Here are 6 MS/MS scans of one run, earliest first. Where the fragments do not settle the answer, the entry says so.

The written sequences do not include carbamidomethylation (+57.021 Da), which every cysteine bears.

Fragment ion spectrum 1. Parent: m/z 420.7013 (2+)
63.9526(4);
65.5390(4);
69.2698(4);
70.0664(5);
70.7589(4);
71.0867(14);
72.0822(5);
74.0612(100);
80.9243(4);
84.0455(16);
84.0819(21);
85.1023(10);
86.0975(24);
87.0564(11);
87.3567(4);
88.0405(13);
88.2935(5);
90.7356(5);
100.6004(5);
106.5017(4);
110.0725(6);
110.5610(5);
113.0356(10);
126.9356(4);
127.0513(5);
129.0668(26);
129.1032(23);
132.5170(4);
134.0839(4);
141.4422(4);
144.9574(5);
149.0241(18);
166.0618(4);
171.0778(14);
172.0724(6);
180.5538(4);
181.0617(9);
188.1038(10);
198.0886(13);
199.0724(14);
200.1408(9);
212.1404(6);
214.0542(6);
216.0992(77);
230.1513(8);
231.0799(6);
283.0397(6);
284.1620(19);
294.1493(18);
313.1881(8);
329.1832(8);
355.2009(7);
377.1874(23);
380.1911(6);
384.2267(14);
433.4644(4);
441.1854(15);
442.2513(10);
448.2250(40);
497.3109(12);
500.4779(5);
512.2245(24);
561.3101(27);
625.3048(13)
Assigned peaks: 294.1493 -> y_2 +M(+15.99)K | 512.2245 -> y_4 +M(+15.99)A | 625.3048 -> y_5 +L | 216.0992 -> b_2 +QS | 329.1832 -> b_3 +L | 129.1032 -> y_1-H2O | 230.1513 -> y_2-CH4SO | 448.2250 -> y_4-CH4SO | 561.3101 -> y_5-CH4SO | 198.0886 -> b_2-H2O | 199.0724 -> b_2-NH3 | 188.1038 -> a_2 | 84.0455 -> imm. Q-NH3 | 84.0819 -> imm. K-NH3 | 86.0975 -> imm. L/I
Proposed sequence: QSLM(+15.99)AM(+15.99)K [95%]
Theoretical neutral mass: 839.3881 Da
Mass error: -0.1 ppm
Protein: CCR4-NOT transcription complex subunit 10 (CNOT10, A0A671U2J8)
Residues: 98-104

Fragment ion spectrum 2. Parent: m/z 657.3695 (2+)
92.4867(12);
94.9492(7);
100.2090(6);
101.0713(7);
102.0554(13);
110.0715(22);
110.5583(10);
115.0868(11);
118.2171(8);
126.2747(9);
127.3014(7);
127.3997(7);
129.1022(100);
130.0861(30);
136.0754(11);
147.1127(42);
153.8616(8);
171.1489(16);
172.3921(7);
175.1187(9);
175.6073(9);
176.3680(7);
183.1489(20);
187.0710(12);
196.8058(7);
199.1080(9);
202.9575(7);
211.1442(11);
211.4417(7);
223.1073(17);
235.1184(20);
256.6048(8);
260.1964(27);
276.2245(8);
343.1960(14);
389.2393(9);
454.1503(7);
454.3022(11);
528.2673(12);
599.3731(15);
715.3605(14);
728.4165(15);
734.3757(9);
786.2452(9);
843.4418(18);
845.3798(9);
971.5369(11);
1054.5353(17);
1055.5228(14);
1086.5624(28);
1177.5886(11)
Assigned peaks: 147.1127 -> y_1 +K | 260.1964 -> y_2 +L | 389.2393 -> y_3 +E | 599.3731 -> y_5 +PL | 728.4165 -> y_6 +E | 843.4418 -> y_7 +D | 971.5369 -> y_8 +K | 1086.5624 -> y_9 +D | 343.1960 -> b_3 +KVD | 715.3605 -> b_6 +KDE | 1054.5353 -> b_9 +PLE | 129.1022 -> y_1-H2O | 130.0861 -> y_1-NH3 | 211.1442 -> b_2-NH3 | 102.0554 -> imm. E
Proposed sequence: KVDKDEPLELK [99%]
Theoretical neutral mass: 1312.7238 Da
Mass error: +0.5 ppm

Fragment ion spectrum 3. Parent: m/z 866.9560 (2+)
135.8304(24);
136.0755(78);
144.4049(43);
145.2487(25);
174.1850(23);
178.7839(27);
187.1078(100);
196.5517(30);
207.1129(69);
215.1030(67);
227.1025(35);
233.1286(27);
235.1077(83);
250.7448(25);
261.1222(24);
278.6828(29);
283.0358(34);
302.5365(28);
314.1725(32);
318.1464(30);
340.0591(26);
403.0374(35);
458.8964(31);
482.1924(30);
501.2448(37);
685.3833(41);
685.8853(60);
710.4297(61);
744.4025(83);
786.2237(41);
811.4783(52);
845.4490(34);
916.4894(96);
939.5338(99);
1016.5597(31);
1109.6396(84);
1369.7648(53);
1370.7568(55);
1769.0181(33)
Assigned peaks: 710.4297 -> y_6 | 811.4783 -> y_7 +T | 939.5338 -> y_8 +Q | 1109.6396 -> y_10 +GI | 1369.7648 -> y_12 +PY | 685.3833 -> y_12^2 | 235.1077 -> b_2 +YA | 207.1129 -> a_2 | 318.1464 -> internal-PYG | 136.0755 -> imm. Y | 685.8853 -> y_12^2 iso1 | 1370.7568 -> y_12 iso1
Proposed sequence: YAEPYGIQTAHTLIR [90%]
Theoretical neutral mass: 1731.8944 Da
Mass error: +1.7 ppm
Protein: Alpha-aminoadipic semialdehyde synthase, mitochondrial (AASS, A0A671V437)
Residues: 777-791

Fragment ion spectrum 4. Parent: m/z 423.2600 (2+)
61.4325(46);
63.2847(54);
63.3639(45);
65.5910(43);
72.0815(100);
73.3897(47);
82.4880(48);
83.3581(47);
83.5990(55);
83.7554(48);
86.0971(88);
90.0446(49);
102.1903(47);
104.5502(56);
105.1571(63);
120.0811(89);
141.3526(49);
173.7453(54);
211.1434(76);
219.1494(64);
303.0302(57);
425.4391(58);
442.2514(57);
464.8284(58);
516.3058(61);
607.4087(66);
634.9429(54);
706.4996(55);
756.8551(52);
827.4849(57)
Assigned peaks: 211.1434 -> b_2 +LP | 86.0971 -> imm. L/I | 120.0811 -> imm. F
Proposed sequence: LPIIDFK [30%]; LPLLDFK [30%]; none of these [40%]

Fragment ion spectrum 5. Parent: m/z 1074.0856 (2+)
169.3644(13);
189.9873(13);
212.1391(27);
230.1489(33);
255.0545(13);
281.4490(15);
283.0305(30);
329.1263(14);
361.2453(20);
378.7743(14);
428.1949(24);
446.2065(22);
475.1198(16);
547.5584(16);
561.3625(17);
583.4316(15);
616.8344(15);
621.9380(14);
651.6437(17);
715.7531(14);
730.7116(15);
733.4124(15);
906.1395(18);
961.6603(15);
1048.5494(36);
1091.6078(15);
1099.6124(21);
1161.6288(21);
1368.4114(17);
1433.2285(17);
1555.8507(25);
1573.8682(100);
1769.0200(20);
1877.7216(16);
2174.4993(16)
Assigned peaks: 361.2453 -> y_3 +TLK | 561.3625 -> y_5 +TV | 733.4124 -> y_7 +GD | 1048.5494 -> y_10 +SVE | 1161.6288 -> y_11 +I | 1573.8682 -> y_15 | 446.2065 -> b_5 | 1099.6124 -> b_11 | 1555.8507 -> y_15-H2O | 428.1949 -> b_5-H2O | 212.1391 -> internal-TK-H2O | 230.1489 -> internal-TK
Proposed sequence: VGGMTKPTTLISVEGDTVTLK [90%]
Theoretical neutral mass: 2146.1555 Da
Mass error: +0.5 ppm

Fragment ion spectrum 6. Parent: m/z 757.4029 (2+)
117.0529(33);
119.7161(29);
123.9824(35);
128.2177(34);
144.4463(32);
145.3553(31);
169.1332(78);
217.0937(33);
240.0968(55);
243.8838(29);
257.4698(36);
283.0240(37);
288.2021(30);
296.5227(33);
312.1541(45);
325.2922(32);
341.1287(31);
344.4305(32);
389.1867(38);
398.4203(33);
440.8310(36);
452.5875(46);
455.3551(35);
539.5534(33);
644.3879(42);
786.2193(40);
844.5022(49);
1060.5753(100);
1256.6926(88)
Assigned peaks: 288.2021 -> y_2 +IR | 644.3879 -> y_5 +IGW | 844.5022 -> y_7 +SL | 1060.5753 -> y_9 +DT | 1256.6926 -> y_11 +PV | 240.0968 -> b_2-H2O | 312.1541 -> internal-PVD
Proposed sequence: EQPVDTSLIGWIR [90%]
Theoretical neutral mass: 1512.7936 Da
Mass error: -1.6 ppm
Protein: 5-oxoprolinase, ATP-hydrolysing (OPLAH, A0A671WEW8)
Residues: 66-78

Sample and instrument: Origin (species): Sparus aurata. Label-free shotgun proteomics of gilthead seabream liver to characterise the hepatic stress response. Three separate trials (overcrowding, repeated net handling with air exposure, and hypoxia) each compared a control group with a challenged group in triplicate tanks, with two fish sampled per tank. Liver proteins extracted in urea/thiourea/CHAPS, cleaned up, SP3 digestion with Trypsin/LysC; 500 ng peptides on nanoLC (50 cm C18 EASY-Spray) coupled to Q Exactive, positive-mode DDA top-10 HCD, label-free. Experimental condition: material: liver; trial: hypoxia; time: 48 h. Proteins were proteolysed with trypsin. The experiment used Q Exactive as its mass spectrometer.